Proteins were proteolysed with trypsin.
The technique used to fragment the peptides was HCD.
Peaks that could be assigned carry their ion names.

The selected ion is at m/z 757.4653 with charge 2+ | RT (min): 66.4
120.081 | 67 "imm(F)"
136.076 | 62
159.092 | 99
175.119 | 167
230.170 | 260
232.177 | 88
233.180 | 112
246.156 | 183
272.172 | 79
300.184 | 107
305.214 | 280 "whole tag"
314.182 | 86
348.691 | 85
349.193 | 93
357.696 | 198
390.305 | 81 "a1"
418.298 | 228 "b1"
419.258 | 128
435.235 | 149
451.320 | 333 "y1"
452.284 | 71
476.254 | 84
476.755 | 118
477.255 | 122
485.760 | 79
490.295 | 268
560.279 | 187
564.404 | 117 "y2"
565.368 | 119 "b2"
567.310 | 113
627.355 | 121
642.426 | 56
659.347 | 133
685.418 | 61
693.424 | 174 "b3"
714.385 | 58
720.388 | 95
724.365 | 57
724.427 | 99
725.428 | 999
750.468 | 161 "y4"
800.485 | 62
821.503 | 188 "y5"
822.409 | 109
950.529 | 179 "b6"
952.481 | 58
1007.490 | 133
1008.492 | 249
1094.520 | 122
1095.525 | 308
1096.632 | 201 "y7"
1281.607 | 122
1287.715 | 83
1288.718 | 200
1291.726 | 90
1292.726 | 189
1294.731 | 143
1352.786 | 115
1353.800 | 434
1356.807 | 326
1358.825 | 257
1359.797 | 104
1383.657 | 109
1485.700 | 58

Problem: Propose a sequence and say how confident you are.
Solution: (tmtpro)-LFQAGELK(tmtpro)
Confidence: 99%

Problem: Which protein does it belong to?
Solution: Annexin A5 (Anxa5, P48036), residues 177 to 184.

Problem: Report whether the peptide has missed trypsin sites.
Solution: Count: 0.